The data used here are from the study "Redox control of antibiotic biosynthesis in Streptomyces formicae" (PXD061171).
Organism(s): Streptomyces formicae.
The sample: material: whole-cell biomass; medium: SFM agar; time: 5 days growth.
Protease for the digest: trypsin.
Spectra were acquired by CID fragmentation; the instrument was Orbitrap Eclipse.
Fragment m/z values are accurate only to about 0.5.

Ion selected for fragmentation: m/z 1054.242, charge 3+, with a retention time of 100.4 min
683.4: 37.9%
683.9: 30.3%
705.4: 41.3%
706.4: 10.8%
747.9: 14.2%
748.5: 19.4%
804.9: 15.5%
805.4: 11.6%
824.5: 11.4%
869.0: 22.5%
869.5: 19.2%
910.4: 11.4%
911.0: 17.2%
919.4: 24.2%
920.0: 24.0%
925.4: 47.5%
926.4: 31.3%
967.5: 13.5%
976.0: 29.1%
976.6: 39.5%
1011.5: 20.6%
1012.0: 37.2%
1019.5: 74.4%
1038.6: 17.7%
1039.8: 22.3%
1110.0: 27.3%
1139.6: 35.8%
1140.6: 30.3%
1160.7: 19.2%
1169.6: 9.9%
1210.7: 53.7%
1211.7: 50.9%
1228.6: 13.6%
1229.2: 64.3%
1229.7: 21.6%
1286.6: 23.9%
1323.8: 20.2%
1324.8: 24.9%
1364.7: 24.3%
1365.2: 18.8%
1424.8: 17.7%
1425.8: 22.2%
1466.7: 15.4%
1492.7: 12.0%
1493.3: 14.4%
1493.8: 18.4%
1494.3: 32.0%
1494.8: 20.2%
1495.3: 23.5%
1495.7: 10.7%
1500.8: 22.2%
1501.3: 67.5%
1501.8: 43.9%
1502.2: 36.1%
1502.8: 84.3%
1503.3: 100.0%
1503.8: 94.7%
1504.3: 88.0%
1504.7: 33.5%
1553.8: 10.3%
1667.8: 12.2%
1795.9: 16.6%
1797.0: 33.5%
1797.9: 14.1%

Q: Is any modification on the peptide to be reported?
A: Yes; a TMTpro tag on the N-terminus and a TMTpro tag on K6.

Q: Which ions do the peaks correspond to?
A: b7^2 = 683.4 | b4 = 705.4 | b4 isotope = 706.4 | b8^2 = 747.9 | b9^2 = 804.9 | y6 = 824.5 | b10^2 = 869.0 | b11^2 = 919.4 | y7 = 925.4 | y7 isotope = 926.4 | b12^2 = 976.0 | b13^2 = 1012.0 | y8 = 1038.6 | y9 = 1139.6 | y9 isotope = 1140.6 | b16^2 = 1169.6 | y10 = 1210.7 | y10 isotope = 1211.7 | y18^2 = 1229.2 | y19^2 = 1286.6 | y11 = 1323.8 | y21^2 = 1364.7 | y12 = 1424.8 | b21^2 = 1494.3 | b8 = 1494.8 | y15 = 1795.9

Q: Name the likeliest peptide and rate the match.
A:
1. [+304.2071]-EGVDIK[+304.2071]DENQTLATITLQNFFR 99%

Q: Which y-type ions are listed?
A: y6, y7, y8, y9, y10, y11, y12, y15, y18, y19 and y21.